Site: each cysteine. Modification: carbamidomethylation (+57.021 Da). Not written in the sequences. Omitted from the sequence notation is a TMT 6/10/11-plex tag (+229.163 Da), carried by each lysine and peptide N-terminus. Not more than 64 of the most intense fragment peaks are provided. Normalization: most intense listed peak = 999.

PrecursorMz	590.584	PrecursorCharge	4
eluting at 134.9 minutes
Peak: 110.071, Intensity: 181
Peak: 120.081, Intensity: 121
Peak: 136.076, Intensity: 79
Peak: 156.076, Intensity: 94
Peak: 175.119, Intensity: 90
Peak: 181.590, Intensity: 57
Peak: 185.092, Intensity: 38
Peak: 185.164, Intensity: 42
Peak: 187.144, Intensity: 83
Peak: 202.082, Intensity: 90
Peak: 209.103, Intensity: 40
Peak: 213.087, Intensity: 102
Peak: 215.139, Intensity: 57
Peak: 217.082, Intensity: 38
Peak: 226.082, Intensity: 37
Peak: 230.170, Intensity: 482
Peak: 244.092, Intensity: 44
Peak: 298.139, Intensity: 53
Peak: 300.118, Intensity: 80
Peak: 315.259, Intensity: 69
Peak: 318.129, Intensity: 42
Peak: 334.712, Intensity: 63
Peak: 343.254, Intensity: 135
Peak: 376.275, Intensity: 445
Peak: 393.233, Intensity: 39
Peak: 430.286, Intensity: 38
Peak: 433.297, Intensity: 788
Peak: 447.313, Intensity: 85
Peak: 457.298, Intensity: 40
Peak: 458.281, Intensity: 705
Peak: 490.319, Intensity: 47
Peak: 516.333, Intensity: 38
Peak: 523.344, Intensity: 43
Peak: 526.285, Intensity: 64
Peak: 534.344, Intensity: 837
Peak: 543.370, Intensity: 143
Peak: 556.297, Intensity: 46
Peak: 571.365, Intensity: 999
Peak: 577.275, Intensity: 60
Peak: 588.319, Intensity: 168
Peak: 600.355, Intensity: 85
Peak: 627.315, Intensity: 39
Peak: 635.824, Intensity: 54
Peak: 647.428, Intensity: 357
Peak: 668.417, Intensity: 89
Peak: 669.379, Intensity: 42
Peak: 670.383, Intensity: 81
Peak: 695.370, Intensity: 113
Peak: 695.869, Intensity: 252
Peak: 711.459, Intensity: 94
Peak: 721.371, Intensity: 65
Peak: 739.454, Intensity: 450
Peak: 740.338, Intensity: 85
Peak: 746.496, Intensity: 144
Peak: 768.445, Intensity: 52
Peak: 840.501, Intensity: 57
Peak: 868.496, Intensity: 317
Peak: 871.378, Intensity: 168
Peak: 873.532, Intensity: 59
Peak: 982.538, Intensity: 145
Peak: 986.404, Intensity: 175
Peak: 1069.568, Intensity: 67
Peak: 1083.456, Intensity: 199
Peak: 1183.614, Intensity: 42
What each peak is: 376.275 = y1+ +K; 433.297 = y2+ +G; 534.344 = y3+ +T; 647.428 = y4+ +I; 746.496 = y5+ +V; 343.254 = b1+ +I; 458.281 = b2+ +D; 571.365 = b3+ +L; 668.417 = b4+ +P; 739.454 = b5+ +A; 868.496 = b6+ +E; 982.538 = b7+ +N; 1069.568 = b8+ +S; 1183.614 = b9+ +N; 516.333 = y3-H2O+; 315.259 = a1+; 543.370 = a3+; 711.459 = a5+; 840.501 = a6+; 187.144 = internal TI-CO; 202.082 = internal NS; 215.139 = internal TI; 217.082 = internal SE; 226.082 = internal EN-H2O; 244.092 = internal EN; 298.139 = internal PAE; 300.118 = internal SET-H2O; 318.129 = internal SET; 230.170 = tag ion
Match: IDLPAENSNSETIVITGK (99%)
Explained intensity: 70% | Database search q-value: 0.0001 | Protein match: Vigilin (HDLBP, A0A0B8S073) | Residues: 615-632 | Measured neutral mass: 2358.307 Da | Stretches of unproven order: S10-I13

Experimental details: This sample is of Sus scrofa domesticus origin. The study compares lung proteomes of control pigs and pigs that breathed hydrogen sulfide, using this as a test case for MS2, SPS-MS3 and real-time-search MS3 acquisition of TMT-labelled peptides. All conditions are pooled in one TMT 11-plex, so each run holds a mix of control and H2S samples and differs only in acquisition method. Sample conditions: material: lung tissue; tmt mix: control and hydrogen sulfide inhalation lung samples; fraction: fraction 4. The enzyme used for digestion was trypsin. Run on Orbitrap Fusion Lumos, fragmented with HCD.